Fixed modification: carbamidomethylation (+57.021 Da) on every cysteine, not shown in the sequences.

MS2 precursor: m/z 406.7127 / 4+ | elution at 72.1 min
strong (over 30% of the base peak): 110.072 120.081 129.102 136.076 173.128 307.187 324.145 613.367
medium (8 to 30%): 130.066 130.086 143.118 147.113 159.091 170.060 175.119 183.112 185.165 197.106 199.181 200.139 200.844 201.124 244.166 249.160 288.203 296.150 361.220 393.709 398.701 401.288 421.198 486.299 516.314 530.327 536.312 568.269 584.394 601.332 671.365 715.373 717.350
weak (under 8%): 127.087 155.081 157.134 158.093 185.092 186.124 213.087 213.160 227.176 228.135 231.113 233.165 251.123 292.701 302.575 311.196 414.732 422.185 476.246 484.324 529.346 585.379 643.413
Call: HWPFEVLNDGGKPK
Estimated confidence: confident, 99%
Modifications: none
Molecular formula: C76H110N20O20
Intensity explained: 36%
Cleavages seen: 9 of 13
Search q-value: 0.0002
Source protein: Heat shock 70 kDa protein cognate 4 (GEV33_012327, A0A8J6H9Z3)
Residues: 543-556
Protein's organism: Tenebrio molitor
Precursor neutral mass: 1622.822 Da
Residues the ladder does not order: H1-W2, E5-V6, G10-K12
Identified fragments: {"y1": 147.113, "y2": 244.166, "y5": 486.299, "y6": 601.332, "y7": 715.373, "y8(2+)": 414.732, "b2": 324.145, "b3": 421.198, "b4": 568.269, "y1-18": 129.102, "y1-17": 130.086, "a2": 296.150, "Imm-H": 110.072, "Imm-F": 120.081, "Imm-W": 159.091}

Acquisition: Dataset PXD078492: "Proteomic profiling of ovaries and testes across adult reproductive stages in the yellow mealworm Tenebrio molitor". organism=Tenebrio molitor. Sample conditions: material: ovary; time: 1 days post-eclosion. Proteins were digested with trypsin. Instrument = Q Exactive HF; fragmentation = HCD.